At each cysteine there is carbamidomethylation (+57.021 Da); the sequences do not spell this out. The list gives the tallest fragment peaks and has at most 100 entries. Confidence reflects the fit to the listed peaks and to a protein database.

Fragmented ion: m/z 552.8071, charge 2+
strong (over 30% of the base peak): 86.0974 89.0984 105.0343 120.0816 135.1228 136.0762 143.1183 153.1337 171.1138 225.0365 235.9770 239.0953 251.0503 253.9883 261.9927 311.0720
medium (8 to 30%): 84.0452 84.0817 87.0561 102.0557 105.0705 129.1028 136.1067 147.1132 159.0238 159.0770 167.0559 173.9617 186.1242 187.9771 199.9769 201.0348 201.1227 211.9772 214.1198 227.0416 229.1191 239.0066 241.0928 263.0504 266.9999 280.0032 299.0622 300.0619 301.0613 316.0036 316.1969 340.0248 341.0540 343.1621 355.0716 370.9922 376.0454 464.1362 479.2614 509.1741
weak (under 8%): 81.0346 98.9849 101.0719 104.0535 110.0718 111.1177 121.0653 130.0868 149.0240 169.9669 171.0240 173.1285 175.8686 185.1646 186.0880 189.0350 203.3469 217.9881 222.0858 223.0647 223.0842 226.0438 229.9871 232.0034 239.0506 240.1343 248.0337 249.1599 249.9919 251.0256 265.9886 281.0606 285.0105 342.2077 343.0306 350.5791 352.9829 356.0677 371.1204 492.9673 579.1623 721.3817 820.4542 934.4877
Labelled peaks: y1 (153.1337); y2 (316.1969); y3 (479.2614); y5 (721.3817); y6 (820.4542); y7 (934.4877); b2 (171.1138); y1-H2O (135.1228); y1-NH3 (136.1067); a2 (143.1183); internal NVE (343.1621); E-H2O immonium (84.0452); L/I immonium (86.0974); N immonium (87.0561); E immonium (102.0557); Y immonium (136.0762)
Plausible peptides:
- VANVELYYK(+6.02)	0.75
- anything else	0.25
Precursor neutral mass: 1103.600 Da

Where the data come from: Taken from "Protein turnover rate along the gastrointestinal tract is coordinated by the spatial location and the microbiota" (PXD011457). Sample origin: Mus musculus. Enzymatic digestion was performed using trypsin. The experiment used HCD for fragmentation.